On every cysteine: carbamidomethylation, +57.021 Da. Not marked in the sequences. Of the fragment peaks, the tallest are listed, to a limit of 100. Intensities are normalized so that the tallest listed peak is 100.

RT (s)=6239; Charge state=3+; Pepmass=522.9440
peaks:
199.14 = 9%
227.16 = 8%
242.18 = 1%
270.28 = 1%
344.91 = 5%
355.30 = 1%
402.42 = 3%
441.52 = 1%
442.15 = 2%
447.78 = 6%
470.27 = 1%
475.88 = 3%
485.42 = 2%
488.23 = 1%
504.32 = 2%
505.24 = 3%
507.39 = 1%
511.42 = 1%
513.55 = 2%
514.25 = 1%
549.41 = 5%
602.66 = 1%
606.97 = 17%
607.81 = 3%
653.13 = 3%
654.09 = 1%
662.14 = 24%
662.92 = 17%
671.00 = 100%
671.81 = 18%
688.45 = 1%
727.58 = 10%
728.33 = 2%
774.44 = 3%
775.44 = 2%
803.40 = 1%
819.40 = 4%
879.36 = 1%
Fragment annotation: 199.14 -> a2 | 227.16 -> b2 | 402.42 -> y7^2 | 447.78 -> y11^3 | 475.88 -> y8^2 | 485.42 -> y12^3 | 549.41 -> y9^2 | 606.97 -> y10^2 | 662.14 -> y11-H2O^2 or y11-NH3^2 | 671.00 -> y11^2 | 727.58 -> y12^2
Best hit: LLQDFFNGKELDK, probability 99%
Molecular formula: C72H111N17O22
Theoretical neutral mass: 1565.8090 Da
Error: +0.8 ppm
Intensity explained: 70%
Species: Magallana gigas
Precursor neutral mass: 1565.810 Da
Order not fixed by the main ion series: N7-K13

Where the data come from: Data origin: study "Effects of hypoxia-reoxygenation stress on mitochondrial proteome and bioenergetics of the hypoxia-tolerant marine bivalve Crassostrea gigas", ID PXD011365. organism=Magallana gigas. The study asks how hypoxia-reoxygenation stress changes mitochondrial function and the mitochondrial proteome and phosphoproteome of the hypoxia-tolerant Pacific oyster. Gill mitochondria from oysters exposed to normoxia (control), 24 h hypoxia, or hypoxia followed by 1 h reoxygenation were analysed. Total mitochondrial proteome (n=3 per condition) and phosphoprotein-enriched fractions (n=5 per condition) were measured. Sample conditions: material: gill mitochondria; extract: phosphoprotein-enriched mitochondrial proteins. The peptides result from digestion with trypsin. Frag. method: CID. MS2 resolution: low (0.5 m/z tolerance).